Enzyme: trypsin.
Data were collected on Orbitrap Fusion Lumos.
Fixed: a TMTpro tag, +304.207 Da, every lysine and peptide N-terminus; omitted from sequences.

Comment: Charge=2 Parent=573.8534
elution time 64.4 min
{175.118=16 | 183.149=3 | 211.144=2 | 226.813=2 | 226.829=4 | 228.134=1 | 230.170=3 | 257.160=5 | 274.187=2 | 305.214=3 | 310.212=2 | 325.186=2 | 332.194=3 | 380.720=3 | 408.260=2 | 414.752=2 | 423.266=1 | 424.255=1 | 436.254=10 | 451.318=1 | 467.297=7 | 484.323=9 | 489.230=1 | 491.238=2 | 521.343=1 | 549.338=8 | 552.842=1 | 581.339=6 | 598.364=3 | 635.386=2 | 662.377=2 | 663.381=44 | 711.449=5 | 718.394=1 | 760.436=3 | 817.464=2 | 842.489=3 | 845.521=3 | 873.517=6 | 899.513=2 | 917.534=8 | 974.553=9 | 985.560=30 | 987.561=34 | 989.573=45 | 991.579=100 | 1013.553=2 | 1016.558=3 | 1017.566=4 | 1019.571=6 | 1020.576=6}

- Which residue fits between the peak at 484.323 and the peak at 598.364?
  The spacing comes out at 114.041. That corresponds to asparagine (N), residue mass 114.043.

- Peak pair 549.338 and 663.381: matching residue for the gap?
  The gap comes to 114.043. The residue that fits is asparagine (N), residue mass 114.043.

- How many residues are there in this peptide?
  It has 7 residues.

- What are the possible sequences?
  MLNPIVR (prob. 99%)

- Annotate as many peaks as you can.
  175.118 is y(1); 257.160 is y(2)-NH3; 274.187 is y(2); 305.214 is whole tag; 310.212 is int PIV; 325.186 is int LNP; 408.260 is a(1); 424.255 is int NPIV; 436.254 is b(1); 467.297 is y(4)-NH3; 484.323 is y(4); 521.343 is a(2); 549.338 is b(2); 581.339 is y(5)-NH3; 598.364 is y(5); 635.386 is a(3); 663.381 is b(3); 711.449 is y(6); 760.436 is b(4); 845.521 is a(5); 873.517 is b(5)

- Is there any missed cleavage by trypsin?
  Count: 0.